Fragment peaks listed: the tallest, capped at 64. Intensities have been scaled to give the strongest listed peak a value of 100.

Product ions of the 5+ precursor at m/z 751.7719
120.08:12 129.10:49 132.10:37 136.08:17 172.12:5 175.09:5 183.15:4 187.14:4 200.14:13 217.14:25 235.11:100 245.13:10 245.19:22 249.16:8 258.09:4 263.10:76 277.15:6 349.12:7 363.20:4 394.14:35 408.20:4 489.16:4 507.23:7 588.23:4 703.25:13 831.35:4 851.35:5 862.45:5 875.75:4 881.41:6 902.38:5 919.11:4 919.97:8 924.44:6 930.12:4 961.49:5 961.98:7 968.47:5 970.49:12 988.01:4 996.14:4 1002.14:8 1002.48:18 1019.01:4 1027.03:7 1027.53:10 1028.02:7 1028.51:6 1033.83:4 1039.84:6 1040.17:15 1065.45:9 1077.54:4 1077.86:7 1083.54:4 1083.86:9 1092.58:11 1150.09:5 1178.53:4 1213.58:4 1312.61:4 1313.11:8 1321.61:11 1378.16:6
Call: DFMLYAKPC[Carbamidomethyl]C[Carbamidomethyl]AVDPIENEEDRKKAVSN[Deamidated]INTLL
Certainty: 15%
Other contenders: DFMLYAKPC[Carbamidomethyl]C[Carbamidomethyl]AVDPIENEEDRKKAVSNIN[Deamidated]TLL 15%; DFMLYAKPC[Carbamidomethyl]C[Carbamidomethyl]AVDPIEN[Deamidated]EEDRKKAVSNINTLL 15%; something else 55%
Precursor neutral mass: 3753.823 Da
Identified fragments (top candidate): 132.10 y(1), 245.19 y(2), 1092.58 y(19)++, 1150.09 y(20)++, 1083.54 y(28)+++, 263.10 b(2), 394.14 b(3), 507.23 b(4), 235.11 a(2), 200.14 int. AK, 217.14 int. ML-CO, 245.13 int. ML, 249.16 int. LY-CO, 258.09 int. PC[Carbamidomethyl], 277.15 int. LY, 363.20 int. YAK, 408.20 int. MLY, 489.16 int. PC[Carbamidomethyl]C[Carbamidomethyl]A, 588.23 int. PC[Carbamidomethyl]C[Carbamidomethyl]AV, 703.25 int. PC[Carbamidomethyl]C[Carbamidomethyl]AVD, 120.08 imm. F, 136.08 imm. Y

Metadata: Cleavage enzyme: Asp-N. Peptides were fragmented with HCD and the spectra were recorded on Orbitrap Exploris 480.